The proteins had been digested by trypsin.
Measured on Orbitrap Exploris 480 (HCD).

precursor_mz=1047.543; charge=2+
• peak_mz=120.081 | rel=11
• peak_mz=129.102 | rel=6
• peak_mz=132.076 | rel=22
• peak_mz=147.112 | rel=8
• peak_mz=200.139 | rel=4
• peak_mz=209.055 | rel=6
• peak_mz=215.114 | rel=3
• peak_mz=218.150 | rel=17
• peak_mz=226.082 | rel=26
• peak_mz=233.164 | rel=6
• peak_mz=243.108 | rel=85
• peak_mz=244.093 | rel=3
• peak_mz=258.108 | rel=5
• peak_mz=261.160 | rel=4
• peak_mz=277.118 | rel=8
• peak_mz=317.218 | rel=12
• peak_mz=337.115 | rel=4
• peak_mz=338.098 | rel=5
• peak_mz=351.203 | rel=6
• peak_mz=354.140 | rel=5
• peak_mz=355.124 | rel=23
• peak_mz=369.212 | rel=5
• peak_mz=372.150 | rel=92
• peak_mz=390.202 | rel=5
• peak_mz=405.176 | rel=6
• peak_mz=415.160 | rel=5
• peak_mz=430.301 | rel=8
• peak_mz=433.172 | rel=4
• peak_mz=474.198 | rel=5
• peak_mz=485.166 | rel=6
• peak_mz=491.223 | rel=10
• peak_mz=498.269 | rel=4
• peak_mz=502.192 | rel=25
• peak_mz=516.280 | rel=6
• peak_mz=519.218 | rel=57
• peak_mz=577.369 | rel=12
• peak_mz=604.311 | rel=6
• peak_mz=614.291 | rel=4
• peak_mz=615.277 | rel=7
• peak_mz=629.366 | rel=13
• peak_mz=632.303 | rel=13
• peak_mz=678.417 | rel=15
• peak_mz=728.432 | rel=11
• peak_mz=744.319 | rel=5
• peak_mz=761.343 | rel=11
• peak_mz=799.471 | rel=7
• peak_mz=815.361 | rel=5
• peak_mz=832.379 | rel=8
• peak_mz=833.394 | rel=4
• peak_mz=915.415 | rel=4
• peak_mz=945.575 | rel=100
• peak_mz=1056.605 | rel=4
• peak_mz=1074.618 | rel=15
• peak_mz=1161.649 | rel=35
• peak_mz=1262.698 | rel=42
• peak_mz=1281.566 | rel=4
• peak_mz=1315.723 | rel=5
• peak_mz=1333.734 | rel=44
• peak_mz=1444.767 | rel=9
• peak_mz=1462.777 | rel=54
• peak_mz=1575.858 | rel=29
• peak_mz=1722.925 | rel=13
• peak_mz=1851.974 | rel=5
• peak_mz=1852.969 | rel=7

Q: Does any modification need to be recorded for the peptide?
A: The answer is no.

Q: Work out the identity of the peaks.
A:
y1	147.112
y2	218.150
y3	317.218
y4	430.301
y5	577.369
y6	678.417
y9	945.575
y10	1074.618
y11	1161.649
y12	1262.698
y13	1333.734
y14	1462.777
y15	1575.858
y16	1722.925
y17	1851.974
b2	243.108
b3	372.150
b4	519.218
b5	632.303
b6	761.343
b7	832.379
y1-H2O	129.102
y2-H2O	200.139
y10-H2O	1056.605
y13-H2O	1315.723
y14-H2O	1444.767
b2-NH3	226.082
b3-H2O	354.140
b3-NH3	355.124
b4-NH3	502.192
b5-H2O	614.291
b5-NH3	615.277
b6-NH3	744.319
b7-NH3	815.361
b8-H2O	915.415
a2	215.114
a4	491.223
a5	604.311
internal FI-CO	233.164
internal QE	258.108
internal FI	261.160
internal EF	277.118
internal PGLT	369.212
internal EFI	390.202
internal QEF	405.176
internal PGLTF	516.280
internal PGLTFL	629.366
imm(F)	120.081
y17 13C	1852.969

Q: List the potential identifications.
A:
#1 NQEFIEATSEPGLTFLVAK (confidence 0.99)

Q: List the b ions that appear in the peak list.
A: b2, b3, b4, b5, b6 and b7.

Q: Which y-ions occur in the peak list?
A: y1, y2, y3, y4, y5, y6, y9, y10, y11, y12, y13, y14, y15, y16 and y17.

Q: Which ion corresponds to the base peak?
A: The peak at m/z 945.575 is y9: the last 9 residues (PGLTFLVAK), charge 1+.

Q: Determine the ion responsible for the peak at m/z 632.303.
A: The identity of the m/z 632.303 peak is b5: the first 5 residues (NQEFI), charge 1+.